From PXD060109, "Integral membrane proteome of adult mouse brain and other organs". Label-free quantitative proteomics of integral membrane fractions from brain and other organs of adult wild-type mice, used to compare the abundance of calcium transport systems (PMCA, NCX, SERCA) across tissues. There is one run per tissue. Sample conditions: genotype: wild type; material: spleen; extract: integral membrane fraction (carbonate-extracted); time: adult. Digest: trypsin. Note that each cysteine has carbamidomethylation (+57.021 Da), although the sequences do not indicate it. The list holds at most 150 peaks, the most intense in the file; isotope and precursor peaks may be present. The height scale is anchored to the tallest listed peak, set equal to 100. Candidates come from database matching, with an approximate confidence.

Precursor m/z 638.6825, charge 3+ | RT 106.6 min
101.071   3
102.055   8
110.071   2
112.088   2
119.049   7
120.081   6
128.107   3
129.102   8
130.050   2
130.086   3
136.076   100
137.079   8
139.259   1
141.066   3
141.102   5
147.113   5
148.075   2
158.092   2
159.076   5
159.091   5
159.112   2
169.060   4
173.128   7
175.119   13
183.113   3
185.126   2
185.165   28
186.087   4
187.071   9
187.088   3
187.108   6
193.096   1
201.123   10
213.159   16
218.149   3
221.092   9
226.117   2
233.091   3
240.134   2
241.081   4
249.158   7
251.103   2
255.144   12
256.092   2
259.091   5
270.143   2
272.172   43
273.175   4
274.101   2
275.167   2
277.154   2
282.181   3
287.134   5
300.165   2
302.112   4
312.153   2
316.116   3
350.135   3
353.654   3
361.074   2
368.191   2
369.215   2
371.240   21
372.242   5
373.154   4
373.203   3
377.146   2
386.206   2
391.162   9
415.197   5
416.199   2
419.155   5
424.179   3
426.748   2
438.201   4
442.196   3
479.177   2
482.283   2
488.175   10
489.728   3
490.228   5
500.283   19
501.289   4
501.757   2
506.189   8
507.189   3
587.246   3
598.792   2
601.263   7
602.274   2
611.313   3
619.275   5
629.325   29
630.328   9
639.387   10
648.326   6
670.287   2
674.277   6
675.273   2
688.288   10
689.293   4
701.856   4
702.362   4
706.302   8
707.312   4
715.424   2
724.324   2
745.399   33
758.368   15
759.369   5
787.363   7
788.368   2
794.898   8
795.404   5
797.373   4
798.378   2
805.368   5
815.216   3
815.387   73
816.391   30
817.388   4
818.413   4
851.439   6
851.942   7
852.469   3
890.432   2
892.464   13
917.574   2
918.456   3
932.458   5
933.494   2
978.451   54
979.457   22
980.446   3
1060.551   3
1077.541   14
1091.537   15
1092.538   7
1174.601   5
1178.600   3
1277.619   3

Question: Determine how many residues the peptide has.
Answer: 17 residues.

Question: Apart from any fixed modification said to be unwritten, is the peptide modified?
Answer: None to report.

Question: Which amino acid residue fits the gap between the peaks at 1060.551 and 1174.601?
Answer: That is a gap of 114.050, so it matches asparagine (N) (residue mass 114.043).

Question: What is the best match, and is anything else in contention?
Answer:
  LVLWDINKNGIEETAAK (confidence 0.99)

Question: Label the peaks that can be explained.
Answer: imm E 102.055; y(1)-18 129.102; y(1)-17 130.086; y(1) 147.113; imm W 159.091; a(2) 185.165; y(4)-17^2 187.108; y(2)-17 201.123; b(2) 213.159; y(2) 218.149; y(4)-17 373.203; y(6) 648.326; y(13)^2 701.856; y(13)^2 iso1 702.362; y(14)^2 794.898; y(14)^2 iso1 795.404; y(8) 818.413; y(15)^2 851.439; y(15)^2 iso1 851.942; y(16)-17^2 892.464; y(9) 932.458; y(10) 1060.551; y(11) 1174.601
Probable second peptide in the scan: EGSYSISVLYGEEEVPR [z=3] - y(1) 175.119; b(2) 187.071; y(2) 272.172; b(3) 274.101; y(3) 371.240; y(4) 500.283; y(5) 629.325; y(6) 758.368; y(7) 815.387; y(8) 978.451; y(9) 1091.537